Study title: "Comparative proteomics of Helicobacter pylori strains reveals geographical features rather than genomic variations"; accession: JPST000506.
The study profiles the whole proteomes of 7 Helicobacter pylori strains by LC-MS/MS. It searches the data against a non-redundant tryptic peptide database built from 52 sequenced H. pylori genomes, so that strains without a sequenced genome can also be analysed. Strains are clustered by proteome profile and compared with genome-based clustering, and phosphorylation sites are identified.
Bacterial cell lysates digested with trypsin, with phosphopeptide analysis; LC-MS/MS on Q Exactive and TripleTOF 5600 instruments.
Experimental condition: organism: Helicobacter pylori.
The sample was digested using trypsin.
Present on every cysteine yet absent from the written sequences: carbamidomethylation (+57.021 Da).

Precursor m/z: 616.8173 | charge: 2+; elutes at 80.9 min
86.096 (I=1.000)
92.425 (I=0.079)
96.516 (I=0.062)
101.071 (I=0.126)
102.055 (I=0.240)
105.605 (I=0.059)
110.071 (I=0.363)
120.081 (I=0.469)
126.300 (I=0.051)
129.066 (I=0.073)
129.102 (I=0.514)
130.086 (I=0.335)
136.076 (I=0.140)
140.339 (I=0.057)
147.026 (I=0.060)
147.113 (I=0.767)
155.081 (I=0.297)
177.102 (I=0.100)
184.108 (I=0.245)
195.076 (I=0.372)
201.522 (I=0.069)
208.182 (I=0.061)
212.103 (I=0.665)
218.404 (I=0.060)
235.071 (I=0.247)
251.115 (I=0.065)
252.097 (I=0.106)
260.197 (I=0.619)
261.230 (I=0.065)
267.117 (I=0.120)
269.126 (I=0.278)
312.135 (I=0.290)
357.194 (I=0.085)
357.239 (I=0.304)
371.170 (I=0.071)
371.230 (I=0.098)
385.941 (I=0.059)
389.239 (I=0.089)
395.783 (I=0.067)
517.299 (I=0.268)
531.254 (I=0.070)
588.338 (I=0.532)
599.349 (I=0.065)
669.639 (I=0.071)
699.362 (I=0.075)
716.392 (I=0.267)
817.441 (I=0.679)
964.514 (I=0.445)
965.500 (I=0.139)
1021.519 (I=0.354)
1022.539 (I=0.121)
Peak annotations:
  147.113 y1 +K
  260.197 y2 +L
  389.239 y3 +E
  517.299 y4 +Q
  588.338 y5 +A
  716.392 y6 +Q
  817.441 y7 +T
  964.514 y8 +F
  1021.519 y9 +G
  212.103 b2 +NP
  269.126 b3 +G
  129.102 y1-H2O
  130.086 y1-NH3
  371.230 y3-H2O
  699.362 y6-NH3
  195.076 b2-NH3
  251.115 b3-H2O
  252.097 b3-NH3
  184.108 a2
  155.081 internal-PG
  531.254 internal-PGFTQ
  86.096 L/I immonium
  101.071 Q immonium
  102.055 E immonium
  120.081 F immonium
First choice: NPGFTQAQELK
Probability correct: 99%
Modifications: none | Molecular formula: C54H85N15O18 | Theoretical neutral mass: 1231.6197 Da | Explained intensity: 75% | Bond coverage: 9 of 10 | Residues whose order the peaks leave open: N1-P2